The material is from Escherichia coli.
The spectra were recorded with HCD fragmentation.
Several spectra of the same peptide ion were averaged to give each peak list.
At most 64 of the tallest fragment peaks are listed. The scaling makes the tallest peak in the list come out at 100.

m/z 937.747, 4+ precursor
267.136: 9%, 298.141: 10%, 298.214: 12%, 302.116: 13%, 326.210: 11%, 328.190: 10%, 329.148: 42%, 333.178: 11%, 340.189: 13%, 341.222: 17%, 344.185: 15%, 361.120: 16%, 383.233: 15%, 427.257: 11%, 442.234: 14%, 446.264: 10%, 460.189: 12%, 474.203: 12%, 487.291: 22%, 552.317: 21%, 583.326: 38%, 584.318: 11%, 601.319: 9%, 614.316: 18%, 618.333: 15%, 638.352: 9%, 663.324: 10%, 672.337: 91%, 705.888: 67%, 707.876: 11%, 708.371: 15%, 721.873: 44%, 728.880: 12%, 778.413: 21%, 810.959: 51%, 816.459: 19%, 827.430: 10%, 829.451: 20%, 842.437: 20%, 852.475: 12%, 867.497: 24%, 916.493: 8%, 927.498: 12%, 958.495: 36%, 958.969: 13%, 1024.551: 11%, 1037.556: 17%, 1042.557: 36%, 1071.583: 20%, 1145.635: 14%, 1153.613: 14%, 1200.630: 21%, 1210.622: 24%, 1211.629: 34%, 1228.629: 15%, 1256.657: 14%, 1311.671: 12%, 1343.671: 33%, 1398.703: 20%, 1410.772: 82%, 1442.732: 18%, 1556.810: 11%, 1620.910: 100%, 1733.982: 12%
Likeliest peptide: DKVRDLDSLWDVLMNDVLPLPLEIEFVHLGEK - 99%
Modified residues: none
Molecular formula: C171H271N41O51S
Calculated monoisotopic mass: 3746.9593 Da
Cleavages seen: 17 of 31
Protein: Uncharacterized protein YhcO (yhcO, P64616)
Protein positions: 30-61
Species: Escherichia coli
Fragment annotation:
302.116  internal-WD
328.190  internal-DVL
329.148  internal-NDV
333.178  y3
340.189  internal-PLE
361.120  internal-MND
442.234  internal-NDVL
446.264  y4
460.189  internal-MNDV
474.203  internal-LMND
583.326  y5
614.316  b5
663.324  b11-H2O++
672.337  b11++
705.888  y12++
721.873  b12++
778.413  b13++
810.959  y14++
829.451  y7
842.437  b7
867.497  y15++
958.495  y8
1024.551  b9-H2O
1042.557  b9
1071.583  y9
1153.613  y20++
1200.630  y10
1210.622  b10-H2O
1211.629  b10-H2O isotope
1228.629  b10
1343.671  b11
1410.772  y12
1442.732  b12
1620.910  y14
1733.982  y15